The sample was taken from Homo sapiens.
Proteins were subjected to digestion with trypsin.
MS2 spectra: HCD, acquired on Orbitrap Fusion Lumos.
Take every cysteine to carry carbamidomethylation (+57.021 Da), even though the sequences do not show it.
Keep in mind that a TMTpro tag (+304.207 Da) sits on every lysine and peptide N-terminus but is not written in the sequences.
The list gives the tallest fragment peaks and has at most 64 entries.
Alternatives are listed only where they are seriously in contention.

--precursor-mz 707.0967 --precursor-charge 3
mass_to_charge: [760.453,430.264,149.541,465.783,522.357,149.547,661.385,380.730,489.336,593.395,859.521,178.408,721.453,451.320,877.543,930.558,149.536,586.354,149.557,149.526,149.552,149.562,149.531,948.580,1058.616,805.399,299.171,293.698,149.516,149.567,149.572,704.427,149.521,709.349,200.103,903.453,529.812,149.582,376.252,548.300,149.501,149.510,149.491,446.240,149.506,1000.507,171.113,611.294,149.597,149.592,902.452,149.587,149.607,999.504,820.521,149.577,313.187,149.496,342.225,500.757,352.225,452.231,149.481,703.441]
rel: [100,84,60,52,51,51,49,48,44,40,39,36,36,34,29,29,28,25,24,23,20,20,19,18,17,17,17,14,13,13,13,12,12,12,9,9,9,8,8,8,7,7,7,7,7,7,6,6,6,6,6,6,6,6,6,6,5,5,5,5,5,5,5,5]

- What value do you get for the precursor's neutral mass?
  First m/z − 1.00728, then × 3: 2118.268 Da.

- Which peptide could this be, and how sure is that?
  GDALVVAQLAGVQAAK - almost certain

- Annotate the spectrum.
  299.171 (internal VAQ) | 313.187 (internal AQL) | 451.320 (y1) | 522.357 (y2) | 548.300 (b3) | 593.395 (y3) | 661.385 (b4) | 703.441 (y4-H2O) | 704.427 (y4-NH3) | 721.453 (y4) | 760.453 (b5) | 820.521 (y5) | 859.521 (b6) | 877.543 (y6) | 930.558 (b7) | 948.580 (y7) | 1058.616 (b8)

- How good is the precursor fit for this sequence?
  Since the calculated m/z is 707.0959, the error works out to +1.2 ppm.